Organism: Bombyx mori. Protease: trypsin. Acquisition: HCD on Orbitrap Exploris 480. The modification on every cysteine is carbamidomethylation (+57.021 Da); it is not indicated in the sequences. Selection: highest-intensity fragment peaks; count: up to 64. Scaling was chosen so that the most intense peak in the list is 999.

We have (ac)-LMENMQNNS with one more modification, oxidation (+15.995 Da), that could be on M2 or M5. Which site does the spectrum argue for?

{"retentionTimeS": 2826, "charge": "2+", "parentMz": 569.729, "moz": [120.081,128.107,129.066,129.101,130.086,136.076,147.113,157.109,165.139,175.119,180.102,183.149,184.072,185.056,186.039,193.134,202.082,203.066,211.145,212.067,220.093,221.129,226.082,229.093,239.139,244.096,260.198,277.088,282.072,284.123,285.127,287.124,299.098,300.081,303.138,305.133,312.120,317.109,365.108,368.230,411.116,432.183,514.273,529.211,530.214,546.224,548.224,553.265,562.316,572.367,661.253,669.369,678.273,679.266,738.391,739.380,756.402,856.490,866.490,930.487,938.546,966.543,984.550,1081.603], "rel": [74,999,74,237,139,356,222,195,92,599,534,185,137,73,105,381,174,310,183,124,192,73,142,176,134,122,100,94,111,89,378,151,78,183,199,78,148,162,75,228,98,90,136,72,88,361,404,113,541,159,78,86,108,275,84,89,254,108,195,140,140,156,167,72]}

It is M2, and not M5, that fits b2 at 303.138, b3 at 432.183 and b4 at 546.224. The position is M2, as in (ac)-LM(ox)ENMQNNS.

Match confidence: 0.90
What each peak is:
y2 +NS: 220.093
b2 +(ac)-LM(ox): 303.138
b3 +E: 432.183
b4 +N: 546.224
y2-H2O: 202.082
y2-NH3: 203.066
y3-NH3: 317.109
b2-CH4SO: 239.139
b2-H2O: 285.127
a1: 128.107